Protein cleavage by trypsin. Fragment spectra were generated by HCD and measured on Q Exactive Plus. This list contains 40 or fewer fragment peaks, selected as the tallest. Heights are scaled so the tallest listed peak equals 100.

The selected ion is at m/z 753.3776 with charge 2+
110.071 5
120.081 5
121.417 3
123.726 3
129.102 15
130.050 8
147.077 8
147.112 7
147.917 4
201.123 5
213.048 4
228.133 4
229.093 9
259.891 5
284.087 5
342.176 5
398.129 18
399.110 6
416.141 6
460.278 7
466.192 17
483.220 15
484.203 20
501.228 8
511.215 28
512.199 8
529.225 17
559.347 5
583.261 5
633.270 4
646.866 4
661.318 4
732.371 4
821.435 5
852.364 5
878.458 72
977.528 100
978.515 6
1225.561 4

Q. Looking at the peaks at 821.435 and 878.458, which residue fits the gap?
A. The gap comes to 57.023. The residue that fits is glycine (G), residue mass 57.021.

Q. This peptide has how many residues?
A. Length: 14 residues.

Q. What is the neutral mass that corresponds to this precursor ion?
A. Applying (m/z − 1.00728) × 2 yields 1504.741 Da.

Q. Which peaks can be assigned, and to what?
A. 120.081 = F immonium, 129.102 = y1-18, 147.112 = y1, 201.123 = y2-17, 228.133 = int. NI, 284.087 = b3-18, 398.129 = b4-18, 399.110 = b4-17, 416.141 = b4, 460.278 = y4, 501.228 = a5, 511.215 = b5-18, 512.199 = b5-17, 529.225 = b5, 559.347 = y5, 821.435 = y7, 878.458 = y8, 977.528 = y9

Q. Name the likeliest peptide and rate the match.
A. EGDNIVGFDVELAK (0.99)

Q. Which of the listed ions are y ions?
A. y1, y4, y5, y7, y8 and y9.

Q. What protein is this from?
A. Arginine-binding extracellular protein ArtP (artP, P54535, Bacillus subtilis), residues 49 to 62.

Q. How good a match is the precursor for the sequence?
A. By calculation the m/z is 753.3777, which means an error of -0.2 ppm.